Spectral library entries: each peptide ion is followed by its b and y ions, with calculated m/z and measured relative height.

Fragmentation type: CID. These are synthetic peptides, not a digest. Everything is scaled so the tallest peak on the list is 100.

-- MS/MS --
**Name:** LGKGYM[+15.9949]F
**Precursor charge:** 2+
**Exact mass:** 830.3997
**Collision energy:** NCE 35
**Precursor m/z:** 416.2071
mz            norm. int.    Annotation
-----------------------------------------
166.086       52            y1
171.113       8             b2
299.208       7             b3
313.122       18            y2
333.668       55            b6(2+)
356.229       3             b4
359.665       3             y6(2+)
476.185       2             y3
519.293       17            b5
533.206       5             y4
661.301       17            y5
666.328       100           b6
718.323       38            y6

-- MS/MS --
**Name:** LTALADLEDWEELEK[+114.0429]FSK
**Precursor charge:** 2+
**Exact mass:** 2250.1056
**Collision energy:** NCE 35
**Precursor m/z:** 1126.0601
mz            norm. int.    Annotation
-----------------------------------------
381.213       22            y3
399.260       5             b4
470.297       5             b5
585.324       17            b6
623.351       51            y4
655.325       2             y9(2+)
698.408       14            b7
712.838       2             y10(2+)
752.394       42            y5
777.360       1             y11(2+)
827.451       13            b8
833.902       6             y12(2+)
865.478       44            y6
891.415       10            y13(2+)
926.934       14            y14(2+)
935.957       1             b15(2+)
942.478       20            b9
983.476       12            y15(2+)
994.520       55            y7
1009.491      10            b16(2+)
1018.994      9             y16(2+)
1053.007      3             b17(2+)
1069.518      43            y17(2+)
1128.557      2             b10
1257.600      12            b11
1309.642      76            y9
1386.642      12            b12
1424.669      100           y10
1499.726      7             b13
1553.712      85            y11
1628.769      10            b14
1666.796      31            y12
1781.823      48            y13
1852.860      29            y14
1870.907      14            b15
1965.944      2             y15

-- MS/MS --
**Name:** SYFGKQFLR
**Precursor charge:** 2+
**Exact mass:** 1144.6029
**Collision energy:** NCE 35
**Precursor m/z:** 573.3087
mz            norm. int.    Annotation
-----------------------------------------
175.119       3             y1
251.103       13            b2
288.203       3             y2
346.216       4             y5(2+)
374.727       6             y6(2+)
398.171       3             b3
435.271       11            y3
448.261       100           y7(2+)
455.193       2             b4
529.793       11            y8(2+)
563.330       30            y4
691.425       10            y5
711.346       4             b6
748.446       44            y6
858.414       1             b7
895.515       31            y7
971.499       4             b8

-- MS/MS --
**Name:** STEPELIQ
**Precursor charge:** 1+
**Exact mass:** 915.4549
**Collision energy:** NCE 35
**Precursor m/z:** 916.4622
mz            norm. int.    Annotation
-----------------------------------------
373.245       2             y3
415.182       2             b4
502.287       1             y4
544.225       5             b5
657.309       28            b6
770.393       100           b7

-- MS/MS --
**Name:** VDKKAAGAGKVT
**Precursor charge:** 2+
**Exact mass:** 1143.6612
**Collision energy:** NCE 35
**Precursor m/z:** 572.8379
mz            norm. int.    Annotation
-----------------------------------------
219.134       3             y2
266.658       1             y6(2+)
343.198       3             b3
347.229       1             y3
404.250       4             y4
463.775       43            b10(2+)
465.790       100           y10(2+)
471.293       5             b4
475.287       3             y5
513.309       85            b11(2+)
523.304       7             y11(2+)
532.309       6             y6
542.330       8             b5
603.346       6             y7
613.367       7             b6
670.388       1             b7
674.383       12            y8
741.425       6             b8
798.447       5             b9
802.478       17            y9
926.542       10            b10
930.573       2             y10

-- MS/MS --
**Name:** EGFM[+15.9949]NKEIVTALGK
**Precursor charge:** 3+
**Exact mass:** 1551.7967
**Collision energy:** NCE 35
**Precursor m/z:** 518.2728
mz            norm. int.    Annotation
-----------------------------------------
187.071       2             b2
204.134       6             y2
245.155       6             y5(2+)
294.689       14            y6(2+)
317.218       10            y3
334.140       5             b3
351.231       12            y7(2+)
362.160       3             b6(2+)
388.255       18            y4
415.753       4             y8(2+)
426.681       8             b7(2+)
479.800       8             y9(2+)
481.175       17            b4
483.223       31            b8(2+)
489.303       62            y5
532.758       14            b9(2+)
536.822       6             y10(2+)
583.282       7             b10(2+)
588.372       100           y6
595.218       2             b5
610.339       8             y11(2+)
618.800       9             b11(2+)
675.342       3             b12(2+)
683.874       4             y12(2+)
701.456       24            y7
703.853       7             b13(2+)
712.384       7             y13(2+)
723.313       1             b6
830.498       2             y8
852.356       4             b7
965.440       2             b8

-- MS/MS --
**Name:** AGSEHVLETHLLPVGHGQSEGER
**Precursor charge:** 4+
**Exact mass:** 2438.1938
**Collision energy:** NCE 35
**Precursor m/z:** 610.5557
mz            norm. int.    Annotation
-----------------------------------------
175.119       2             y1
245.616       1             y4(2+)
345.140       2             b4
352.500       4             y10(3+)
353.162       2             y6(2+)
354.505       2             b10(3+)
361.183       7             y3
381.672       2             y7(2+)
384.851       2             y11(3+)
392.200       1             b11(3+)
412.201       1             b8(2+)
422.546       1             y12(3+)
450.202       11            y8(2+)
460.241       2             y13(3+)
462.725       3             b9(2+)
478.713       14            y9(2+)
482.199       11            b5
490.226       4             y4
495.268       5             b14(3+)
505.927       18            y14(3+)
514.275       3             b15(3+)
528.247       6             y10(2+)
531.254       34            b10(2+)
539.609       91            y15(3+)
559.962       15            b16(3+)
576.773       100           y11(2+)
577.258       97            y5
578.969       44            b17(3+)
581.268       14            b6
582.624       14            y16(3+)
587.796       67            b11(2+)
620.318       6             y17(3+)
621.655       6             b18(3+)
633.315       77            y12(2+)
644.338       35            b12(2+)
650.666       2             b19(3+)
653.341       25            y18(3+)
689.857       58            y13(2+)
693.680       8             b20(3+)
694.352       11            b7
699.027       27            y19(3+)
705.316       8             y6
712.687       3             b21(3+)
742.399       15            b14(2+)
755.701       6             b22(3+)
758.387       7             y14(2+)
762.338       44            y7
770.910       22            b15(2+)
790.060       1             y22(3+)
808.911       7             y15(2+)
823.394       39            b8
839.439       2             b16(2+)
873.432       3             y16(2+)
899.397       3             y8
924.442       11            b9
929.974       6             y17(2+)
931.979       2             b18(2+)
956.418       8             y9
975.495       1             b19(2+)
979.508       3             y18(2+)
1040.016      1             b20(2+)
1055.486      2             y10
1061.501      1             b10
1152.539      7             y11
1174.585      1             b11
1287.669      3             b12

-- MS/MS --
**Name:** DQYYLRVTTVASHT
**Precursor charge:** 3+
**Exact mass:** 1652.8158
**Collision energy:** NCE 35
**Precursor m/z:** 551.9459
mz            norm. int.    Annotation
-----------------------------------------
244.093       13            b2
257.124       2             y2
308.158       3             y6(2+)
344.156       3             y3
358.682       1             y7(2+)
407.156       5             b3
408.217       1             y8(2+)
415.194       9             y4
420.206       5             b6(2+)
469.740       5             b7(2+)
486.267       6             y9(2+)
514.262       10            y5
520.264       17            b8(2+)
542.809       14            y10(2+)
570.219       4             b4
570.788       3             b9(2+)
615.310       15            y6
620.322       4             b10(2+)
624.341       18            y11(2+)
655.841       3             b11(2+)
683.304       2             b5
699.357       1             b12(2+)
705.872       100           y12(2+)
716.357       6             y7
767.886       5             b13(2+)
815.426       2             y8
839.405       1             b6
938.473       2             b7